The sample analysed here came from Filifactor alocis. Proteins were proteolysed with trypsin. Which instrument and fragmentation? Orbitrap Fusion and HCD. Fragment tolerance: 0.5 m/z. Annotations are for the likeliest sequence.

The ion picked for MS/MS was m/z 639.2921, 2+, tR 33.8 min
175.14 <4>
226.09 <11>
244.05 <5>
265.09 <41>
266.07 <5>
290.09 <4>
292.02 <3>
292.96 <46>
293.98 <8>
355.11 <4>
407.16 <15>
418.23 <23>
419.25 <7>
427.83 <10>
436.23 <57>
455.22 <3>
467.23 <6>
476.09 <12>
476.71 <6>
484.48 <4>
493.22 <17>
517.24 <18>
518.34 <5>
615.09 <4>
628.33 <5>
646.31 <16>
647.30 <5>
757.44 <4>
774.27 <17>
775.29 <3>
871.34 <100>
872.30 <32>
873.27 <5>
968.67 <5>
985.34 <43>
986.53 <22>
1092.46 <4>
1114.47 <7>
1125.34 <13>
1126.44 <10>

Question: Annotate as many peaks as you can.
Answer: y1 (175.14); y2 (290.09); y4 (418.23); y5 (517.24); y6 (646.31); y7 (774.27); y8 (871.34); y8++ (436.23); y9 (985.34); y9++ (493.22); y10 (1114.47); b2 (292.96); b3 (407.16); y6-H2O (628.33); y7-NH3 (757.44); b5-NH3 (615.09); a2 (265.09); a4 (476.09); y4 isotope (419.25); y5 isotope (518.34); y6 isotope (647.30); y7 isotope (775.29); y8 isotope (872.30); y9 isotope (986.53)

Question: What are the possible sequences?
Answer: {"YENPQEVGADR": 0.99}